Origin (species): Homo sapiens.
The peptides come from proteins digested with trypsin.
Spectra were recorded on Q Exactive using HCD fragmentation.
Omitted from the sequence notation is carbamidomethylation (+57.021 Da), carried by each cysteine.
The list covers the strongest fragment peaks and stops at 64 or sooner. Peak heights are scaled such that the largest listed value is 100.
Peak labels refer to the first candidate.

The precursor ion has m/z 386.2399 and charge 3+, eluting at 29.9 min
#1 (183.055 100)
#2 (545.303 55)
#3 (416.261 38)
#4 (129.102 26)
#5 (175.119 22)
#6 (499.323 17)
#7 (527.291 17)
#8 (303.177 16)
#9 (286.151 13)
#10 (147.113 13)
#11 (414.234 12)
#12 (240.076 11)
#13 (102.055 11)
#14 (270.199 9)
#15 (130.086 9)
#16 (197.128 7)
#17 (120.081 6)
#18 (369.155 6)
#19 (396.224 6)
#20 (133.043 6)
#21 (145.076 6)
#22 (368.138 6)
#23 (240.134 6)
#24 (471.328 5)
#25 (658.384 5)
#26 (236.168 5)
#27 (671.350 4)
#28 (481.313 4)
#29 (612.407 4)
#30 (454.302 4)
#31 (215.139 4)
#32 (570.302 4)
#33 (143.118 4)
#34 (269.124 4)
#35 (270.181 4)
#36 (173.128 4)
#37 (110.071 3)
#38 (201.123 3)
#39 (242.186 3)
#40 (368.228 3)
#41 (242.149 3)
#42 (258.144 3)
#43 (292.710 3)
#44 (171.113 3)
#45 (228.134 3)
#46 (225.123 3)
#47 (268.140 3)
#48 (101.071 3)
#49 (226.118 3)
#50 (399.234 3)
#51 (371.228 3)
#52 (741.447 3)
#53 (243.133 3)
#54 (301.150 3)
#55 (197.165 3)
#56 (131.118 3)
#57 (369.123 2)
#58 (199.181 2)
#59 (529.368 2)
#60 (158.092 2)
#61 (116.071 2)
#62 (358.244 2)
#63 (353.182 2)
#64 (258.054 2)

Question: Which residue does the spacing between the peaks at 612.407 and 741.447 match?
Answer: The separation is 129.040, consistent with glutamate (E) at residue mass 129.043.

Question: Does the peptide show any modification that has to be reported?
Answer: No modification to report.

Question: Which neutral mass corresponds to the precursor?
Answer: That works out to 1155.698 Da: (m/z − 1.00728) × 3.

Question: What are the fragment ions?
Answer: 101.071: imm. Q | 102.055: imm. E | 158.092: y1-NH3 | 175.119: y1 | 240.134: internal GSL-H2O | 242.186: b2 | 258.144: internal GSL | 286.151: y2-NH3 | 303.177: y2 | 368.228: b4-H2O | 371.228: b7(2+) | 399.234: y3-NH3 | 416.261: y3 | 471.328: a5 | 481.313: b5-H2O | 499.323: b5 | 527.291: y4-H2O | 545.303: y4 | 612.407: b6 | 658.384: y5 | 741.447: b7

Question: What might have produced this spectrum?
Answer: LKGSLLELQR
Estimated confidence: very strong

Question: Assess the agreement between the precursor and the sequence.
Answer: Expected m/z 386.2398; deviation +0.3 ppm.